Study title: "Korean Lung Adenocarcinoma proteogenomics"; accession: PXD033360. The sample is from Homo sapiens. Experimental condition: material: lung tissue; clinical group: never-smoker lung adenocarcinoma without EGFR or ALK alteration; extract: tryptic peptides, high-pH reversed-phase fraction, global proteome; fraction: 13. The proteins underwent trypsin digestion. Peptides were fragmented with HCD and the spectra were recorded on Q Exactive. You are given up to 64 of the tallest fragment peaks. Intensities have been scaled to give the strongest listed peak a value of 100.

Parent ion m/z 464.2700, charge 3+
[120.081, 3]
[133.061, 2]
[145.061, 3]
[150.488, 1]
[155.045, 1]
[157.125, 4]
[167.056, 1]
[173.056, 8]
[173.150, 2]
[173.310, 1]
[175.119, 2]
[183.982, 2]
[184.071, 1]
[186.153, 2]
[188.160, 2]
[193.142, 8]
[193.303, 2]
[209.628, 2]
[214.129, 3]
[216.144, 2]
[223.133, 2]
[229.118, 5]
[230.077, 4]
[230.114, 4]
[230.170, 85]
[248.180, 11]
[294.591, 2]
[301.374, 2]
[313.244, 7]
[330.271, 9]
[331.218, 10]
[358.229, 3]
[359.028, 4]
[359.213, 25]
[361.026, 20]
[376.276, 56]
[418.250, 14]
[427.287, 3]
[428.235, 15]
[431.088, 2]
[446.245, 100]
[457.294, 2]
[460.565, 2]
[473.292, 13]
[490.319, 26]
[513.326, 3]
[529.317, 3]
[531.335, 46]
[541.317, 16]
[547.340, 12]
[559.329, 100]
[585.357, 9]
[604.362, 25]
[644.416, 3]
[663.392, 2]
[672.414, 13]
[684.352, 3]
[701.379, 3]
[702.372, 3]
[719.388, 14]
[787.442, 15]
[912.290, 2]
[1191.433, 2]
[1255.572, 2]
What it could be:
* [TMT6plex]-ESLLDGGNK[TMT6plex] | very strong
Mods: a TMT 6/10/11-plex tag on the N-terminus and a TMT 6/10/11-plex tag on K9; Precursor mass error: +0.9 ppm; Backbone bonds with an ion: 8 of 8; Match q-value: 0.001; Organism: Homo sapiens; Order not shown by the fragments: none
What each peak is: 145.061: int DG-CO | 173.056: int DG | 229.118: int LD | 230.077: int DGG | 230.170: cleaved tag | 331.218: a1 | 359.213: b1 | 376.276: y1 | 418.250: a2 | 428.235: b2-H2O | 446.245: b2 | 473.292: y2-NH3 | 490.319: y2 | 531.335: a3 | 541.317: b3-H2O | 547.340: y3 | 559.329: b3 | 604.362: y4 | 644.416: a4 | 672.414: b4 | 701.379: y5-H2O | 719.388: y5 | 787.442: b5